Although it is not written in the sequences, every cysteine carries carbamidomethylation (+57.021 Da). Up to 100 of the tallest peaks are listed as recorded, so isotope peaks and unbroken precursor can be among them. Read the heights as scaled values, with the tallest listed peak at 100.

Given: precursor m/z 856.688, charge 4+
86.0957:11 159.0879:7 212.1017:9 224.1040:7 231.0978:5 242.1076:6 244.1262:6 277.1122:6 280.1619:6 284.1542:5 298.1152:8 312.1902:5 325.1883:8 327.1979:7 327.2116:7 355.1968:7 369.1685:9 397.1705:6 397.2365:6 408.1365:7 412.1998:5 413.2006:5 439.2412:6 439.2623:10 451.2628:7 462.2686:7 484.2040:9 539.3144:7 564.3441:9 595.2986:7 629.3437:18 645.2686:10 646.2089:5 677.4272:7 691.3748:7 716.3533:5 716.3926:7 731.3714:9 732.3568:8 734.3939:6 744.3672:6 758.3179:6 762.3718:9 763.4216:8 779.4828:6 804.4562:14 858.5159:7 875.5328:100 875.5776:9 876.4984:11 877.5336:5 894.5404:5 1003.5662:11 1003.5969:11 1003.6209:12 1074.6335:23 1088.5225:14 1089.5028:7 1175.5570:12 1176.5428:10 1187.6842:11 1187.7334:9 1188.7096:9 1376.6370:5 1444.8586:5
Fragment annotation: y7 = 875.5328, y9 = 1074.6335, imm L/I = 86.0957, y8 = 1003.5969, y4 = 564.3441, y10 = 1187.7334, b7 = 762.3718, b5-H2O = 484.2040, y3 = 451.2628, internal PSGI = 355.1968, y5 = 677.4272, y7-NH3 = 858.5159, b4-H2O = 397.1705, b7-H2O = 744.3672, internal PTL = 312.1902, a2 = 231.0978, y13 = 1444.8586
Best candidate: EEGVSFLINTFEGGGCGQPSGILAQPTLLYLR (highly likely)
PTMs: only the fixed ones; Calculated monoisotopic mass: 3422.7180 Da; Share of listed intensity explained: 38%; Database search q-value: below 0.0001; Source protein: DNA-dependent protein kinase catalytic subunit (PRKDC, P78527); Location: 1214-1245; Protein's organism: Homo sapiens

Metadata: Sample organism: Homo sapiens. Experimental condition: material: induced pluripotent stem cells; strain: 32R1-P32. Proteins were proteolysed with trypsin. Mass spectrometer: TripleTOF 5600.